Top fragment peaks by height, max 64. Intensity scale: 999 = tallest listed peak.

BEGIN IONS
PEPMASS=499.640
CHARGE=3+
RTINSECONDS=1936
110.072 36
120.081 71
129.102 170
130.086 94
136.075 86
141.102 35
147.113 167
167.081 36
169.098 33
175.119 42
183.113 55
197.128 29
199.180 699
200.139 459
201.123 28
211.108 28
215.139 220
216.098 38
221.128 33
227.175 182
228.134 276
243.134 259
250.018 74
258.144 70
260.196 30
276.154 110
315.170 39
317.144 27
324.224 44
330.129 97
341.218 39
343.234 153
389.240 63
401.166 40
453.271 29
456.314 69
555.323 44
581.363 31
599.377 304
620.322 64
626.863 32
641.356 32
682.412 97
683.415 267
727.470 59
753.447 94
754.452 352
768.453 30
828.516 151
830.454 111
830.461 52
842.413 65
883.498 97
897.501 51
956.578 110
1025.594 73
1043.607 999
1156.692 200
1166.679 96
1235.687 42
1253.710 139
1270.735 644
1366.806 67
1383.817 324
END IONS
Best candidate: LLNISQTKPILEK (99%)
Modifications: none
Chemical formula: C68H121N17O20
Calculated mass: 1495.8974 Da
Share of listed intensity explained: 70%
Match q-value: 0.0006
Measured neutral mass: 1495.898 Da
Identified fragments: {"y9+": 1043.61, "a2+": 199.18, "y11+": 1270.74, "internal LN-CO": 200.14, "y12+": 1383.82, "y5+": 599.38, "internal LN": 228.13, "internal LE": 243.13, "internal LE-CO": 215.14, "y10+": 1156.69, "b2+": 227.18, "y1-H2O+": 129.10, "y1+": 147.11, "y7+": 828.52, "y11-NH3+": 1253.71, "y2+": 276.15, "y8+": 956.58, "y1-NH3+": 130.09, "y9-H2O+": 1025.59, "y2-H2O+": 258.14, "y3+": 389.24, "y6+": 727.47, "internal IS-H2O": 183.11, "b3+": 341.22, "internal SQ": 216.10, "y11-H2O++": 626.86, "y5-H2O+": 581.36, "internal PILE": 453.27, "internal IS": 201.12, "internal SQT": 317.14}

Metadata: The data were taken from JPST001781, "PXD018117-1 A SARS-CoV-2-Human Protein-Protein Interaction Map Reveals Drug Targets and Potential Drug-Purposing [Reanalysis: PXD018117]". The peptides result from digestion with trypsin. For these measurements the instrument was Q Exactive Plus.